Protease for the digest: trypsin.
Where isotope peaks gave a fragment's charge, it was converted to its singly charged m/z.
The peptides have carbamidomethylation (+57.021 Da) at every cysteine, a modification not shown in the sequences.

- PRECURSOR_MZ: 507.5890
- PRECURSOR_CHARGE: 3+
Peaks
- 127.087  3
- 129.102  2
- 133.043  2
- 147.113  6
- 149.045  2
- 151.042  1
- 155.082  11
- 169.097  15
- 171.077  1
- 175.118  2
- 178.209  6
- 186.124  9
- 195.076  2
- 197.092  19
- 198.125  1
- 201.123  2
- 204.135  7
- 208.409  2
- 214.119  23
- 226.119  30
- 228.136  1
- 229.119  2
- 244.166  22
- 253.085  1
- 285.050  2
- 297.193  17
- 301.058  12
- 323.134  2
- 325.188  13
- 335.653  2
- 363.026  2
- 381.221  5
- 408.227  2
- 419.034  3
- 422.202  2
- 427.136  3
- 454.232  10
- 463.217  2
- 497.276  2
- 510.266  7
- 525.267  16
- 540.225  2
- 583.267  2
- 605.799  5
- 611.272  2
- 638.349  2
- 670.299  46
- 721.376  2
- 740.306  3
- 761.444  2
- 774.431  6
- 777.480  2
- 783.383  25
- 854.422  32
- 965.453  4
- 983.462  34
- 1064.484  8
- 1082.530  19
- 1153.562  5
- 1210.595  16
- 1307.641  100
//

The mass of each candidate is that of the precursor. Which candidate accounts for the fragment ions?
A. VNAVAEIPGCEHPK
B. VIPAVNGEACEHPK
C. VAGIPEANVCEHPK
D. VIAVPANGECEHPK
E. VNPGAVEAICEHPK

E - VNPGAVEAICEHPK.

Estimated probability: 0.99
Fragment matches:
y(12)+: 1307.64
y(5)+: 670.30
y(8)+: 983.46
y(7)+: 854.42
int. PGA: 226.12
y(6)+: 783.38
b(2)+: 214.12
y(2)+: 244.17
b(2)-NH3+: 197.09
y(9)+: 1082.53
int. PGAVEA: 525.27
y(11)+: 1210.60
int. PGAV: 325.19
int. PG: 155.08
int. PGAVE: 454.23
a(2)+: 186.12
y(4)+: 510.27
y(1)+: 147.11
y(10)+: 1153.56
y(11)++: 605.80
y(3)+: 381.22
y(8)-H2O+: 965.45
int. PG-CO: 127.09
int. CEH: 427.14
y(5)++: 335.65
int. VE: 229.12
int. ICEH: 540.23
b(5)-NH3+: 422.20
int. VE-CO: 201.12
imm(C(cam)): 133.04
y(1)-H2O+: 129.10
int. GAV: 228.14